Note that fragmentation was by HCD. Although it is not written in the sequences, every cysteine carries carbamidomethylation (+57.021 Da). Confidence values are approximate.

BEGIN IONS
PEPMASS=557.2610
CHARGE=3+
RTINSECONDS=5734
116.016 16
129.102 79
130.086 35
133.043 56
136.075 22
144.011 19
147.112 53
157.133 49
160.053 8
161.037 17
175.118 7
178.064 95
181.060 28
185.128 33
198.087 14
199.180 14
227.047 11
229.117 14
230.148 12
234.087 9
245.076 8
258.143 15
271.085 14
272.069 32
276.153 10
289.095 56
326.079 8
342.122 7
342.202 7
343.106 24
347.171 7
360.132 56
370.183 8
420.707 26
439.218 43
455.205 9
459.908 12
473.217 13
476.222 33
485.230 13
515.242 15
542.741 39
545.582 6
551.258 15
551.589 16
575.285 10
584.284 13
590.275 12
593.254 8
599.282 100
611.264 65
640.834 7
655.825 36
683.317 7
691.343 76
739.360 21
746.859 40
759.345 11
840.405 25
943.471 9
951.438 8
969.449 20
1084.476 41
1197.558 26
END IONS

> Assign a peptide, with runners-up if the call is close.
CQAILDETKGDYEK 0.99

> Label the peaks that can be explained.
* 129.102 = y1-H2O
* 130.086 = y1-NH3
* 133.043 = a1
* 136.075 = Imm-Y
* 147.112 = y1
* 157.133 = AI-CO internal
* 185.128 = AI internal
* 229.117 = LD internal
* 230.148 = TK internal
* 245.076 = DE internal
* 258.143 = y2-H2O
* 271.085 = b2-H2O
* 272.069 = b2-NH3
* 276.153 = y2
* 289.095 = b2
* 342.122 = b3-H2O
* 342.202 = ILD internal
* 343.106 = b3-NH3
* 360.132 = b3
* 370.183 = y6++
* 420.707 = y7++
* 439.218 = y3
* 455.205 = b4-H2O
* 473.217 = b4
* 476.222 = y8-H2O++
* 485.230 = y8++
* 542.741 = y9++
* 551.258 = precursor-H2O+++
* 551.589 = precursor-NH3+++
* 590.275 = y10-H2O++
* 593.254 = y5-H2O
* 599.282 = y10++
* 611.264 = y5
* 655.825 = y11++
* 683.317 = b6-H2O
* 691.343 = y12++
* 739.360 = y6
* 746.859 = y13-NH3++
* 840.405 = y7
* 951.438 = y8-H2O
* 969.449 = y8
* 1084.476 = y9
* 1197.558 = y10

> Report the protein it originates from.
Annexin A1 (ANXA1, P04083), residues 324 to 337.

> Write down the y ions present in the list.
y1, y2, y3, y5, y6, y7, y8, y9, y10, y11 and y12.

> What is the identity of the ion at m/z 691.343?
The signal at m/z 691.343 is annotated y12++: the last 12 residues (AILDETKGDYEK), charge 2+.